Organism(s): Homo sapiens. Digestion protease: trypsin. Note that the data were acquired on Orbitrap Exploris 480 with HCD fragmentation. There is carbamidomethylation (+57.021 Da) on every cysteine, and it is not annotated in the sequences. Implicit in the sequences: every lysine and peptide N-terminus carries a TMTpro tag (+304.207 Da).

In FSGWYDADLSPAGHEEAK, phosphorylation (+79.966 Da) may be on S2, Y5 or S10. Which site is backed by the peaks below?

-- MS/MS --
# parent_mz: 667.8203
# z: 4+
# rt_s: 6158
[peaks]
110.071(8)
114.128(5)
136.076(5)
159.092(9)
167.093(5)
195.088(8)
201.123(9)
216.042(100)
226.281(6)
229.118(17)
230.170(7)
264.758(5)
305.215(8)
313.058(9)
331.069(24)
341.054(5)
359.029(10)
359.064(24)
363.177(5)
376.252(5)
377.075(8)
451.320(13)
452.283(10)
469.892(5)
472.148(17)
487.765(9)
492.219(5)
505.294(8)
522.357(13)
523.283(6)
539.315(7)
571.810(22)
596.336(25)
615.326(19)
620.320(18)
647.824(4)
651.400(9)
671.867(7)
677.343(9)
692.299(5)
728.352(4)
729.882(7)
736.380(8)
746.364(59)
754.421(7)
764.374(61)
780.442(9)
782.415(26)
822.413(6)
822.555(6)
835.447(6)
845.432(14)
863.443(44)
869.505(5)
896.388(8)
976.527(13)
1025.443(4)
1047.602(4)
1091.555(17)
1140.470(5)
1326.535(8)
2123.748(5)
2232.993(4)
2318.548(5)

The position is Y5, as in FSGWY(ph)DADLSPAGHEEAK. Compatible with b2 at 539.315, b3 at 596.336 and b4 at 782.415: Y5. Not compatible: S2. The signal assigned to y9^2+ at 615.326, y10^2+ at 671.867 and b8 at 1326.535 is compatible with Y5 and not with S10.

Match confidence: 0.99
Ion assignments: 110.071 (immonium H), 136.076 (immonium Y), 159.092 (immonium W), 216.042 (immonium Y(ph)), 305.215 (whole tag), 363.177 (internal-PAGH), 451.320 (y1), 452.283 (b1), 487.765 (y6^2+), 492.219 (internal-PAGHE), 522.357 (y2), 523.283 (y7^2+), 539.315 (b2), 571.810 (y8^2+), 596.336 (b3), 615.326 (y9^2+), 651.400 (y3), 671.867 (y10^2+), 754.421 (a4), 780.442 (y4), 782.415 (b4), 822.413 (y13^2+), 1025.443 (b5), 1140.470 (b6), 1326.535 (b8)